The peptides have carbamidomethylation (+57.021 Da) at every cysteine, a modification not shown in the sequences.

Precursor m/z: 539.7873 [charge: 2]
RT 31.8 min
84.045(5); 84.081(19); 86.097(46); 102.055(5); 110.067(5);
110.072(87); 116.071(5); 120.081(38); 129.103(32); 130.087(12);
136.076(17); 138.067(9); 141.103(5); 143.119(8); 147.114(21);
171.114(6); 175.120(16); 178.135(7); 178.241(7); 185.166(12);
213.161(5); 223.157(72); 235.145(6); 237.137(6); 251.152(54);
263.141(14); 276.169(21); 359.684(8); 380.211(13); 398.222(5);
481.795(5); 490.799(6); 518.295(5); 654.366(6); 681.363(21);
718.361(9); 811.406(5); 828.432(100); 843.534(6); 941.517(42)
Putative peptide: HLFYIETR (confidence 99%)
Mods: none
Theoretical neutral mass: 1077.5607 Da
Mass error: -0.6 ppm
Share of listed intensity explained: 72%
Cleavages seen: 6 of 7
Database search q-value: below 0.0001
Observed mass: 1077.560 Da
Explained peaks:
84.045(5) Imm-E-H2O; 84.081(19) ?; 86.097(46) Imm-L/I; 102.055(5) Imm-E; 110.067(5) ?;
110.072(87) Imm-H; 116.071(5) ?; 120.081(38) Imm-F; 129.103(32) ?; 130.087(12) ?;
136.076(17) Imm-Y; 138.067(9) ?; 141.103(5) ?; 143.119(8) ?; 147.114(21) ?;
171.114(6) ?; 175.120(16) y1; 178.135(7) ?; 178.241(7) ?; 185.166(12) ?;
213.161(5) ?; 223.157(72) a2; 235.145(6) ?; 237.137(6) ?; 251.152(54) b2;
263.141(14) ?; 276.169(21) y2; 359.684(8) ?; 380.211(13) b3-H2O; 398.222(5) b3;
481.795(5) ?; 490.799(6) ?; 518.295(5) y4; 654.366(6) ?; 681.363(21) y5;
718.361(9) ?; 811.406(5) y6-NH3; 828.432(100) y6; 843.534(6) ?; 941.517(42) y7

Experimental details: Organism: Prevotella intermedia ATCC 25611 = DSM 20706. The sample: strain: ATCC 25611; medium: brain-heart infusion and tryptic soy broth with hemin, vitamin K and cysteine; time: 24 h growth. The peptides result from digestion with trypsin. Data were collected on Orbitrap Fusion Lumos.